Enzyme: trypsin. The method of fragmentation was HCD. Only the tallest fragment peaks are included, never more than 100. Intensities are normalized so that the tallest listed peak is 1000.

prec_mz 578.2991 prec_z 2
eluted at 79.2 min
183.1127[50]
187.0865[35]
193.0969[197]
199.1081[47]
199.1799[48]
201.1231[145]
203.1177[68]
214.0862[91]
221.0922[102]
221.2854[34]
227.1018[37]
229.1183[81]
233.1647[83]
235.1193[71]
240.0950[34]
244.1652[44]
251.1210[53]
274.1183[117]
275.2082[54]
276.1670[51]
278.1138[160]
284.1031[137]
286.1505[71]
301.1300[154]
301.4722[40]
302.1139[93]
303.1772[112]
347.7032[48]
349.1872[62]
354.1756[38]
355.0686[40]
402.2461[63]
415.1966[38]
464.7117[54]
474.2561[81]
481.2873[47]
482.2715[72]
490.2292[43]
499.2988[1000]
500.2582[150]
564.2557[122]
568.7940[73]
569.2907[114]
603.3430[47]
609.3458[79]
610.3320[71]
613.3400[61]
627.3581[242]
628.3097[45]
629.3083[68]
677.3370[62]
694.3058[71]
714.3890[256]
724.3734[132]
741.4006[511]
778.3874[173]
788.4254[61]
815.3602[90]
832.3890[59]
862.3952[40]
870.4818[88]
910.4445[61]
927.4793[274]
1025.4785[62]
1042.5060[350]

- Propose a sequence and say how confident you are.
  IDWNQPVQR - 99%

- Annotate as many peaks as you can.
  201.1231 [a2+], 229.1183 [b2+], 274.1183 [int DW-CO], 286.1505 [y2-NH3+], 301.1300 [int WN], 302.1139 [int DW], 303.1772 [y2+], 402.2461 [y3+], 415.1966 [b3+], 481.2873 [y4-H2O+], 482.2715 [y4-NH3+], 499.2988 [y4+], 569.2907 [parent-H2O++], 610.3320 [y5-NH3+], 627.3581 [y5+], 724.3734 [y6-NH3+], 741.4006 [y6+], 910.4445 [y7-NH3+], 927.4793 [y7+], 1025.4785 [y8-NH3+], 1042.5060 [y8+]

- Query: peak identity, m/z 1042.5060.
  Peak m/z 1042.5060 -> y8+: the last 8 residues (DWNQPVQR), charge 1+.

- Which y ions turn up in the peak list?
  y2, y3, y4, y5, y6, y7 and y8.